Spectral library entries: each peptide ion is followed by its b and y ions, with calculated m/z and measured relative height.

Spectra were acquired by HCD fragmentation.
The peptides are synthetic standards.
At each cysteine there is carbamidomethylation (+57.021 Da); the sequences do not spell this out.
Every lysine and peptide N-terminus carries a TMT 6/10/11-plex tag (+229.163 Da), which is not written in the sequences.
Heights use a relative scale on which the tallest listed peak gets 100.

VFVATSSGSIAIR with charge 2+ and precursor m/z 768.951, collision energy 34
175.119 ... 46 (y1)
329.239 ... 100 (b1)
359.240 ... 5 (y3)
472.324 ... 4 (y4)
476.307 ... 52 (b2)
575.375 ... 42 (b3)
616.378 ... 4 (y6)
646.413 ... 25 (b4)
703.410 ... 11 (y7)
747.460 ... 23 (b5)
790.442 ... 16 (y8)
834.492 ... 5 (b6)
891.489 ... 34 (y9)
921.524 ... 5 (b7)
962.527 ... 66 (y10)
1061.595 ... 38 (y11)
1065.578 ... 21 (b9)
1178.662 ... 8 (b10)
1208.663 ... 97 (y12)
1249.699 ... 14 (b11)
1362.783 ... 10 (b12)

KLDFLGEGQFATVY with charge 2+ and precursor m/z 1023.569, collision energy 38
182.081 ... 6 (y1)
281.150 ... 7 (y2)
587.428 ... 18 (b1)
631.381 ... 42 (b7^2+)
659.892 ... 42 (b8^2+)
700.512 ... 7 (b2)
723.922 ... 100 (b9^2+)
797.456 ... 24 (b10^2+)
815.539 ... 39 (b3)
832.974 ... 7 (b11^2+)
883.498 ... 2 (b12^2+)
962.608 ... 12 (b4)
1075.692 ... 9 (b5)
1132.713 ... 7 (b6)
1261.756 ... 9 (b7)
1318.777 ... 7 (b8)
1446.836 ... 6 (b9)
1593.904 ... 1 (b10)

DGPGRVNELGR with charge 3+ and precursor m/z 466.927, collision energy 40
175.119 ... 35 (y1)
232.140 ... 14 (y2)
345.197 ... 22 (b1)
345.224 ... 16 (y3)
356.701 ... 11 (b5^2+)
402.219 ... 47 (b2)
406.235 ... 2 (b6^2+)
422.243 ... 3 (y7^2+)
450.754 ... 2 (y8^2+)
463.256 ... 16 (b7^2+)
474.267 ... 12 (y4)
499.271 ... 8 (b3)
527.791 ... 100 (y10^2+)
556.293 ... 17 (b4)
584.320 ... 3 (b9^2+)
588.310 ... 34 (y5)
612.830 ... 7 (b10^2+)
687.378 ... 26 (y6)